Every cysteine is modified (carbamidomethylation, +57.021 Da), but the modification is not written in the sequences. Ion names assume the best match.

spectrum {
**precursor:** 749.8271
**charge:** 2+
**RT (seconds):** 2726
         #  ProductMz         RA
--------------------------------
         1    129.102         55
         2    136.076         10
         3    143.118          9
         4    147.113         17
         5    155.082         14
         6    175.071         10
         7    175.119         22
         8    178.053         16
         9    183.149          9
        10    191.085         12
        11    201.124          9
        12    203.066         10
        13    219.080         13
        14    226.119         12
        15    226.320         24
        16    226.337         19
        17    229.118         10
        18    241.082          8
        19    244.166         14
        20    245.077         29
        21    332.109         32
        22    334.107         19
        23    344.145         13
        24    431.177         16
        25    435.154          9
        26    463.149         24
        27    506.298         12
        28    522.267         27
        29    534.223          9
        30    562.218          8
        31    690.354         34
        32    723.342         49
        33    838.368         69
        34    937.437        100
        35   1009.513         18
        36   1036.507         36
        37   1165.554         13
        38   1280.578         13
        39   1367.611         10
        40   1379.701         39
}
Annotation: 175.119 = y(1) +R; 522.267 = y(4) +PYS; 723.342 = y(6) +SN; 838.368 = y(7) +D; 937.437 = y(8) +V; 1036.507 = y(9) +V; 1165.554 = y(10) +E; 1280.578 = y(11) +D; 1367.611 = y(12) +S; 219.080 = b(2) +MS; 334.107 = b(3) +D; 463.149 = b(4) +E; 562.218 = b(5) +V; 191.085 = a(2); 435.154 = a(4); 534.223 = a(5); 175.071 = int. SD-CO; 201.124 = int. EV-CO; 203.066 = int. SD; 229.118 = int. EV; 245.077 = int. DE; 332.109 = int. SDE; 344.145 = int. DEV; 431.177 = int. SDEV; 136.076 = imm Y
Sequences that fit:
* MSDEVVDSNPYSR | 0.99
PTMs: none
Calculated monoisotopic mass: 1497.6406 Da
Precursor mass error: -0.6 ppm
Intensity explained: 66%
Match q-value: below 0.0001
Protein's organism: Rattus norvegicus
Measured neutral mass: 1497.640 Da

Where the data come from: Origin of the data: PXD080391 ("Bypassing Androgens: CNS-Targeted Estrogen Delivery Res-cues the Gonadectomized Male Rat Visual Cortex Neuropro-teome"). In terms of species, the sample is from Rattus norvegicus. Proteins were proteolysed with trypsin. Recorded on Orbitrap Exploris 480.